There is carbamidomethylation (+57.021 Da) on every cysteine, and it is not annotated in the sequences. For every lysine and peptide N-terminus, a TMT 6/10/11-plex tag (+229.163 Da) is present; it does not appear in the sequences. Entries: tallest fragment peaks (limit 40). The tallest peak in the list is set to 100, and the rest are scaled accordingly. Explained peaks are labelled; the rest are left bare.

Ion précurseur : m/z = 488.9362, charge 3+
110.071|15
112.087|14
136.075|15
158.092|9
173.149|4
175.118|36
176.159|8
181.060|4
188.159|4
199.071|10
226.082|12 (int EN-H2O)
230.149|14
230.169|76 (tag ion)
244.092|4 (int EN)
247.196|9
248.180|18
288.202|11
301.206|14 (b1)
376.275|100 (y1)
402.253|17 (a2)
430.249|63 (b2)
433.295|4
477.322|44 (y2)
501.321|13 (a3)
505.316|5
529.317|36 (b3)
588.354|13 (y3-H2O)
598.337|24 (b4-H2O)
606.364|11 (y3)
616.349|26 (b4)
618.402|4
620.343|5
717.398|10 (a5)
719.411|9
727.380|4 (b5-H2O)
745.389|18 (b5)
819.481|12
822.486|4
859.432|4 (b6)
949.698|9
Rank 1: AEVSENETK
Probability: 0.99
Mods: only the fixed ones; Chemical formula: C56[13C]8H107N13[15N]2O23; Monoisotopic mass: 1463.7873 Da; Mass error: -0.4 ppm; Matched intensity: 69%; Cleavages seen: 8 of 8; Protein's organism: Chlamydomonas reinhardtii; Stretches of unproven order: none

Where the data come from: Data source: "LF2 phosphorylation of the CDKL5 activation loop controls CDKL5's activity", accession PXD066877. This sample is of Chlamydomonas reinhardtii origin. The digestion used trypsin. Fragmentation by HCD.